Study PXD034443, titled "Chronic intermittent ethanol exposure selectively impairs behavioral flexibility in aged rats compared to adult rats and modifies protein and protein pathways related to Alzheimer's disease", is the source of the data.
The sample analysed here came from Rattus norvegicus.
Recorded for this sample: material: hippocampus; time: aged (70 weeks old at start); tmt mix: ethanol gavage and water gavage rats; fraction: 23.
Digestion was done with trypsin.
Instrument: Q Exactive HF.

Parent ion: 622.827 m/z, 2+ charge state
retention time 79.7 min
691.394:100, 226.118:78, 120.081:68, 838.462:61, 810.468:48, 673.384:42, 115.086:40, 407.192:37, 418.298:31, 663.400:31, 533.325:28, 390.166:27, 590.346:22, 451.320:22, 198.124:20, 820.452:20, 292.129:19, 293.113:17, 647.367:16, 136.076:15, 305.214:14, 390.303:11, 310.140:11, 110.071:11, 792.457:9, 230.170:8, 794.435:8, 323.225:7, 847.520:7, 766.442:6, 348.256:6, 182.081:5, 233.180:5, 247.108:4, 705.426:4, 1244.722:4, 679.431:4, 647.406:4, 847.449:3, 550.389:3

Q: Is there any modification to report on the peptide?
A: Yes - a TMTpro tag on the N-terminus.

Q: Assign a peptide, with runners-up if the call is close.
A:
#1 [TMTpro]-IDGTFPQY, probability 99%

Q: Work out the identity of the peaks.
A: 182.081 y1, 310.140 y2, 407.192 y3, 418.298 b1, 533.325 b2, 590.346 b3, 691.394 b4, 838.462 b5, 292.129 y2-H2O, 293.113 y2-NH3, 390.166 y3-NH3, 673.384 b4-H2O, 820.452 b5-H2O, 390.303 a1, 663.400 a4, 810.468 a5, 198.124 internal PQ-CO, 226.118 internal PQ, 120.081 imm. F, 136.076 imm. Y, 305.214 intact tag